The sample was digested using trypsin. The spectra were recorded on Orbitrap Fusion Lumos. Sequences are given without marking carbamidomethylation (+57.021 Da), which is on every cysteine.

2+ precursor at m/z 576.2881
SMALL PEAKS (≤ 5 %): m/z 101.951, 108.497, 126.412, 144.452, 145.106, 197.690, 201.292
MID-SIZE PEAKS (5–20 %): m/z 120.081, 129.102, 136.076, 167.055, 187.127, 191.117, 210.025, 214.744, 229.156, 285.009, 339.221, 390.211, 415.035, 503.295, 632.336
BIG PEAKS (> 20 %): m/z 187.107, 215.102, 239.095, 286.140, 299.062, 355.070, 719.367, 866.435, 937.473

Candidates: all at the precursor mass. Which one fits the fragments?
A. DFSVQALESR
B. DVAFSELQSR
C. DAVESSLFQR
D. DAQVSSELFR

B, which is DVAFSELQSR. b and y ions matched in the spectrum: 0 for A, 8 for B, 2 for C and 0 for D.

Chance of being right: 0.99
Fragment matches:
a2: 187.107
b2: 215.102
y6: 719.367
y8: 937.473
y7: 866.435
b3: 286.140
y4: 503.295
y5: 632.336
imm. F: 120.081
y3: 390.211